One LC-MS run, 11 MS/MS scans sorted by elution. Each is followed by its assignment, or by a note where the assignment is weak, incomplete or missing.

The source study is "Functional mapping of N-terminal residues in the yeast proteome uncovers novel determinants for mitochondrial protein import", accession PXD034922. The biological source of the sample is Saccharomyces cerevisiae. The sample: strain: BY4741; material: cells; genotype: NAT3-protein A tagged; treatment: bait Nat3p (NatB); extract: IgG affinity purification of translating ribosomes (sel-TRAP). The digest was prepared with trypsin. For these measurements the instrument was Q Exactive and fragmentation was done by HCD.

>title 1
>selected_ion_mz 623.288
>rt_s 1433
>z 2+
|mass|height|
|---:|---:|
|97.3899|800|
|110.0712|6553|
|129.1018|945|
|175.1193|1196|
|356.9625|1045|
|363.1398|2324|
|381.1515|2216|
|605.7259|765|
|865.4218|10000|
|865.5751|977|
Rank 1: NEHPYMLADR, 0.60
Precursor neutral mass: 1244.561 Da
Ion assignments: 865.4218 y7; 110.0712 imm. H; 363.1398 b3-H2O; 381.1515 b3; 175.1193 y1

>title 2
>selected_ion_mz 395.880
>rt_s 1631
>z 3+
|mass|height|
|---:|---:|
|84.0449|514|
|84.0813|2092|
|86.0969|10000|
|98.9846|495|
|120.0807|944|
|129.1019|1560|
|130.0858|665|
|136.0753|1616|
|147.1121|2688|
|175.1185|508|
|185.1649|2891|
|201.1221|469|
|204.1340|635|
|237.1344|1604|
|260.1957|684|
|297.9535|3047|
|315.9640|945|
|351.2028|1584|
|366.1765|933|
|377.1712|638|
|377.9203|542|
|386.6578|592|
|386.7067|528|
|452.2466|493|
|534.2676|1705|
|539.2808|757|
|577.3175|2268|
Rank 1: VHEPAISTFGK, 0.99
Precursor neutral mass: 1184.618 Da
Residues the ladder does not order: V1-H2, P4-A5
Ion assignments: 86.0969 imm. L/I; 147.1121 y1; 84.0813 imm. K-NH3; 534.2676 b5; 237.1344 b2; 351.2028 y3; 129.1019 y1-H2O; 120.0807 imm. F; 366.1765 b3; 539.2808 y5; 130.0858 y1-NH3; 204.1340 y2; 84.0449 imm. E-H2O; 452.2466 y4; 201.1221 int(IS)

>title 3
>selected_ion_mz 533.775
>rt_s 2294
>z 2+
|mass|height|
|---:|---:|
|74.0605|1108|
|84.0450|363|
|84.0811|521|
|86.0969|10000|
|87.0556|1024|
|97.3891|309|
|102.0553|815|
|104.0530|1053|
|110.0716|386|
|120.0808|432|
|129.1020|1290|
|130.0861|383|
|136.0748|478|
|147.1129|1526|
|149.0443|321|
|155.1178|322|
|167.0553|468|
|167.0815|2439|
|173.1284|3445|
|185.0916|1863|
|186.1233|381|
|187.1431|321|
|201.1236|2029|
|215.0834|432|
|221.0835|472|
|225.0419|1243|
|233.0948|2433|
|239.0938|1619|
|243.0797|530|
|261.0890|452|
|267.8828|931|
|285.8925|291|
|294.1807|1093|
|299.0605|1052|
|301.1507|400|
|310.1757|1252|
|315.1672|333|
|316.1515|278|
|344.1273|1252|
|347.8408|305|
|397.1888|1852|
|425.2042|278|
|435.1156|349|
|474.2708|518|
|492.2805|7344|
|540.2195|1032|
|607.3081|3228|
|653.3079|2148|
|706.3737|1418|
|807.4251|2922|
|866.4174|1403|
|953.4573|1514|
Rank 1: ISNVLDDYK, 0.99
Precursor neutral mass: 1065.535 Da
Residues the ladder does not order: L5-D6
Ion assignments: 86.0969 imm. L/I; 173.1284 a2; 653.3079 y5; 201.1236 b2; 147.1129 y1; 953.4573 y8; 866.4174 y7; 129.1020 y1-H2O; 310.1757 y2; 87.0556 imm. N; 84.0811 imm. K-NH3; 136.0748 imm. Y; 301.1507 int(SNV); 130.0861 y1-NH3; 315.1672 b3; 425.2042 y3

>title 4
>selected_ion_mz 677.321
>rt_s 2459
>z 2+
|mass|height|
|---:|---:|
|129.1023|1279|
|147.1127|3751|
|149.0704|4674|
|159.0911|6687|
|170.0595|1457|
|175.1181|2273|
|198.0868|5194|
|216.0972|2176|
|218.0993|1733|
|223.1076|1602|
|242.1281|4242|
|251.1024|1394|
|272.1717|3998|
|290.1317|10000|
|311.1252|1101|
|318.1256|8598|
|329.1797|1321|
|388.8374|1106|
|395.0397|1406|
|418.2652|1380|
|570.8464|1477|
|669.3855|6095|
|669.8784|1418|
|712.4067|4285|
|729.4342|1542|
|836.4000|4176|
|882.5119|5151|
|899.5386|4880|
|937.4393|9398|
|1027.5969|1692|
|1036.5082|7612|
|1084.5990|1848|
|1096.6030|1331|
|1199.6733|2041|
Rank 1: WMVTSSEDGTIK, 0.90
Precursor neutral mass: 1352.627 Da
Residues the ladder does not order: W1-M2, S5-D8, G9-I11
Ion assignments: 290.1317 a2; 937.4393 y9; 318.1256 b2; 1036.5082 y10; 159.0911 imm. W; 836.4000 y8; 147.1127 y1; 418.2652 y4; 129.1023 y1-H2O

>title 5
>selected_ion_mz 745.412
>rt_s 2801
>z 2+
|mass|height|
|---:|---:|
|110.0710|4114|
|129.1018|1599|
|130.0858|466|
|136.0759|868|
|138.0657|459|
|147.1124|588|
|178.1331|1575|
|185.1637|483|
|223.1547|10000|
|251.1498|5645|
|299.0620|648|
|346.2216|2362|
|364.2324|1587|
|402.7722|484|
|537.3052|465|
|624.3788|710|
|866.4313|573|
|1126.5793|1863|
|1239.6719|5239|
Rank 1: HIIFLSNQNYLK, 0.90
Precursor neutral mass: 1488.809 Da
Residues the ladder does not order: H1-I2, F4-L5, S6-Q8, N9-L11
Ion assignments: 223.1547 a2; 251.1498 b2; 1239.6719 y10; 110.0710 imm. H; 346.2216 b3-H2O; 1126.5793 y9; 129.1018 y1-H2O; 364.2324 b3; 136.0759 imm. Y; 624.3788 b5; 147.1124 y1; 866.4313 y7; 130.0858 y1-NH3; 537.3052 y4

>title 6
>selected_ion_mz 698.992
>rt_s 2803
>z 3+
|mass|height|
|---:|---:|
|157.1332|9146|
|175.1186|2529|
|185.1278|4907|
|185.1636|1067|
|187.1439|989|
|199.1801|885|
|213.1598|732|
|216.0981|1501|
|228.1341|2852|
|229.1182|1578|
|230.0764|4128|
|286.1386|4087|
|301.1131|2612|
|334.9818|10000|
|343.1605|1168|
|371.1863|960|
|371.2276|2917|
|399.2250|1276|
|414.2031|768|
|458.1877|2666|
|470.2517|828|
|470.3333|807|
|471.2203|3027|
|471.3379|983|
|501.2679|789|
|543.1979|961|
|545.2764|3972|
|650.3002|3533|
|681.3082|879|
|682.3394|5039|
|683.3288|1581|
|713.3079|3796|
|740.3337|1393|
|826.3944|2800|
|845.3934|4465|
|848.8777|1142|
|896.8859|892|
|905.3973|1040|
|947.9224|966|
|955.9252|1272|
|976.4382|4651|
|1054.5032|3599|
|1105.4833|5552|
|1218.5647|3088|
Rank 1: ALTNTDNFIEMYHNQQR, 0.99
Precursor neutral mass: 2093.954 Da
Residues the ladder does not order: A1-L2, N4-T5, N14-Q15
Ion assignments: 157.1332 a2; 1105.4833 y8; 682.3394 y5; 185.1278 b2; 976.4382 y7; 845.3934 y6; 230.0764 int(DN); 545.2764 y4; 713.3079 b7-NH3; 1218.5647 y9; 175.1186 y1; 683.3288 y10++; 216.0981 int(TN); 740.3337 y11++; 955.9252 y15++; 905.3973 y14++; 896.8859 b15++; 501.2679 b5; 414.2031 y3-NH3

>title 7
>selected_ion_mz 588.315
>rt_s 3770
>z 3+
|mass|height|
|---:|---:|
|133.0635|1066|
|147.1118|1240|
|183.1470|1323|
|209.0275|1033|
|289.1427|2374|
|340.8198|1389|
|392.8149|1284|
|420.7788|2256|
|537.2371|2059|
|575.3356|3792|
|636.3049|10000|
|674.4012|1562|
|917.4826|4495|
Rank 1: GHDLNVPLNEVIDSLK, 0.90
Precursor neutral mass: 1761.923 Da
Residues the ladder does not order: G1-N5, P7-L8, N9-E10, I12-L15
Ion assignments: 636.3049 b6; 917.4826 y8; 575.3356 y5; 537.2371 b5; 674.4012 y6; 147.1118 y1

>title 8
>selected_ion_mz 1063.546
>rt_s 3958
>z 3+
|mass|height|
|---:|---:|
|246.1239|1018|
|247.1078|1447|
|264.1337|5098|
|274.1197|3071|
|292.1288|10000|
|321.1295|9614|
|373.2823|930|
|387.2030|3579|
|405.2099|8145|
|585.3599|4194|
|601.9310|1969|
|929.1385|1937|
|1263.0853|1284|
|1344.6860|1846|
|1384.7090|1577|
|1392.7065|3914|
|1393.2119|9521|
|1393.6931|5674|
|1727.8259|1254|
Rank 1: QYIPPPLTTSLHINNNNNESNELPDLLK, 0.60
Precursor neutral mass: 3187.616 Da
Ion assignments: 292.1288 b2; 1393.2119 y25++ M+1; 405.2099 b3; 264.1337 a2; 585.3599 y5; 1392.7065 y25++; 387.2030 b3-H2O; 274.1197 b2-H2O; 1727.8259 y15; 373.2823 y3

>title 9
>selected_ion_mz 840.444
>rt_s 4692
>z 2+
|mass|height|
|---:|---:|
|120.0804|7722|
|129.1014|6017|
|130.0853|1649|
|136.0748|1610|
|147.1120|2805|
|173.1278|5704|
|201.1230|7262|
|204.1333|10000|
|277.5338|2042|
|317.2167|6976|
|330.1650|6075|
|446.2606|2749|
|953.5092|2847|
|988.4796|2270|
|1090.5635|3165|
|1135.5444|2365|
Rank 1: SLEFLHNFFVELGK, 0.99
Precursor neutral mass: 1678.873 Da
Residues the ladder does not order: S1-L2, F4-L5, N7-F8
Ion assignments: 204.1333 y2; 120.0804 imm. F; 201.1230 b2; 317.2167 y3; 330.1650 b3; 129.1014 y1-H2O; 173.1278 a2; 1090.5635 y9; 953.5092 y8; 147.1120 y1; 446.2606 y4; 1135.5444 b9; 988.4796 b8; 130.0853 y1-NH3

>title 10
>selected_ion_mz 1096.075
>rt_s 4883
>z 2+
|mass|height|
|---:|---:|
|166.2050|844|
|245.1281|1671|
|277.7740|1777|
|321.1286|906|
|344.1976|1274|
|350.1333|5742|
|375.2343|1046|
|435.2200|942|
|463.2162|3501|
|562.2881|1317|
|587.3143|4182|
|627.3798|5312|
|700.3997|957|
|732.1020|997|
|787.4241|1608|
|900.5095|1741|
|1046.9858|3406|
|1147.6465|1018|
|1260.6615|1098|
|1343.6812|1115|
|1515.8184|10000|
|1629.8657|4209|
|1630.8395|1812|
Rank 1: ADYLVNPSANFVLSLPDLSR, 0.90
Precursor neutral mass: 2190.135 Da
Residues the ladder does not order: A1-Y3, P7-V12, P16-D17, L18-R20
Ion assignments: 1515.8184 y14; 350.1333 b3; 1629.8657 y15; 587.3143 y5; 463.2162 b4; 900.5095 y8; 245.1281 y2-NH3; 787.4241 y7; 562.2881 b5; 375.2343 y3; 700.3997 y6; 435.2200 a4

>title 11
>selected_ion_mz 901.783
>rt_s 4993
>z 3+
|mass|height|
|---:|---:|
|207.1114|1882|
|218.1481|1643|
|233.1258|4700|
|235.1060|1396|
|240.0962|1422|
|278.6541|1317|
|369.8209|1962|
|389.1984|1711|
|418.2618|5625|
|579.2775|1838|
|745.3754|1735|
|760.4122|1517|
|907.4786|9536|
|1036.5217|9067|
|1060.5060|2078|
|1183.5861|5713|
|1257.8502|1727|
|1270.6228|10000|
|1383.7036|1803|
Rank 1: TSSILNESIDPYLSFEFNDISIAK, 0.90
Precursor neutral mass: 2702.327 Da
Residues the ladder does not order: T1-I4, L5-D10, P11-Y12, N18-I20, S21-I22, A23-K24
Ion assignments: 1270.6228 y11; 907.4786 y8; 1036.5217 y9; 1183.5861 y10; 418.2618 y4; 1060.5060 b10; 207.1114 int(SF-CO); 1383.7036 y12; 389.1984 b4; 218.1481 y2; 760.4122 y7; 235.1060 int(SF)